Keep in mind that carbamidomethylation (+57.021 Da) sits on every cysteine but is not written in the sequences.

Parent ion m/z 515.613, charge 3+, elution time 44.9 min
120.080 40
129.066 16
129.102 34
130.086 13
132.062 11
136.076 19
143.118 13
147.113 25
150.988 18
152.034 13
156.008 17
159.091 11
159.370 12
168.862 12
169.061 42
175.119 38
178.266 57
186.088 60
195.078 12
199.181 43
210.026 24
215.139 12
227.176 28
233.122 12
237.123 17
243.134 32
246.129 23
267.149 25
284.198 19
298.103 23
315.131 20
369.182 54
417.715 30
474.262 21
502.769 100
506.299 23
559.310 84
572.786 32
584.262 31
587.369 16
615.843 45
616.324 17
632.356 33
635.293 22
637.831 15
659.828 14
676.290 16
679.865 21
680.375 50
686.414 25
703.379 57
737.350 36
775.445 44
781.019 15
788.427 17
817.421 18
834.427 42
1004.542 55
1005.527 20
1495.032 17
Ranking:
* GQELIGLMANSQKR, probability 99%
Calculated monoisotopic mass: 1543.8141 Da
Intensity explained: 49%
Protein: Synaptosomal-associated protein 47 (Snap47, Q8R570)
Position in protein: 119-132
Order taken from the database: G1-Q2, N10-K13
Fragment annotation: 169.06 [b_2-NH3]; 175.12 [y_1]; 186.09 [b_2]; 199.18 [internal LI-CO]; 215.14 [internal EL-CO]; 227.18 [internal LI]; 243.13 [internal EL]; 284.20 [internal LIG]; 298.10 [b_3-NH3]; 315.13 [b_3]; 417.72 [y_7++]; 474.26 [y_8++]; 502.77 [y_9++]; 559.31 [y_10++]; 615.84 [y_11++]; 632.36 [y_5]; 680.38 [y_12++]; 703.38 [y_6]; 834.43 [y_7]; 1004.54 [y_9]

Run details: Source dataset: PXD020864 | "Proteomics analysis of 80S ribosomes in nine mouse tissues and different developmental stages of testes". Sample from Mus musculus. 80S monosomes isolated; proteins extracted in urea buffer, trypsin digested, desalted on tC18 Sep-Pak; nanoLC (Easy-nLC 1200, PepMap C18 trap and 25 cm analytical column) coupled to Orbitrap Fusion Lumos. Digestion: trypsin. Fragmentation: HCD; instrument: Orbitrap Fusion Lumos.